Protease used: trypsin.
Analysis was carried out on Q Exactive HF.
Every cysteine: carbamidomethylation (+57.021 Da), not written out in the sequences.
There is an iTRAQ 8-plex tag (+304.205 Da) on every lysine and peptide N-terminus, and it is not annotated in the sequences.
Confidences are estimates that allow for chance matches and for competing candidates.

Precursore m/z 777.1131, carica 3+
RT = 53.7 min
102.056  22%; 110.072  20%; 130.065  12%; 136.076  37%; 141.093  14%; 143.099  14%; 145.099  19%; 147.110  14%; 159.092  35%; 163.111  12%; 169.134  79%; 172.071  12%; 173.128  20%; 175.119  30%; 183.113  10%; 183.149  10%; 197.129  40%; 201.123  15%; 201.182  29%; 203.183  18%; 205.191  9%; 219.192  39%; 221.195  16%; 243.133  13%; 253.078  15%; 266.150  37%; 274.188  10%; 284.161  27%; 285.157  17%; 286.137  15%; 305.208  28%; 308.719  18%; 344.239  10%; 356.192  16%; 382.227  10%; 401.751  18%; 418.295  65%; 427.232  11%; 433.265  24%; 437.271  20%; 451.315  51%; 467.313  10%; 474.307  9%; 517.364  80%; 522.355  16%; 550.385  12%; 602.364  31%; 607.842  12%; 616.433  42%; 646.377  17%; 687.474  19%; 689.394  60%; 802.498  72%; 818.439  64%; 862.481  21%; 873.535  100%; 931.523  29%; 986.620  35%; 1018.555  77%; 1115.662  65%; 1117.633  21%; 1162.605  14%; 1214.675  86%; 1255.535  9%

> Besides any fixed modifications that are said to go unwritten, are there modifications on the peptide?
No reportable modification.

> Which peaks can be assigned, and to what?
b6 at 873.54; y12 at 1214.68; b2 at 517.36; internal-PV-CO at 169.13; y10 at 1018.56; b5 at 802.50; b1 at 418.30; b8 at 1115.66; y8 at 818.44; y7 at 689.39; b3 at 616.43; internal-PV at 197.13; internal-PVS-H2O at 266.15; b7 at 986.62; y6 at 602.36; y1 at 175.12; y9 at 931.52; internal-PVS at 284.16; imm. E at 102.06; y11 at 1117.63; internal-SI-CO at 173.13; b4 at 687.47; internal-SI at 201.12; internal-LE at 243.13; y12++ at 607.84; y2 at 274.19; internal-SI-H2O at 183.11; y4 at 474.31

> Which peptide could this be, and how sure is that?
LVVADALEPVSIESGATVVR, high, 99%

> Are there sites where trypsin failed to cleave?
Zero.

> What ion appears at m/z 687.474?
Peak m/z 687.474 -> b4: the first 4 residues (LVVA), charge 1+.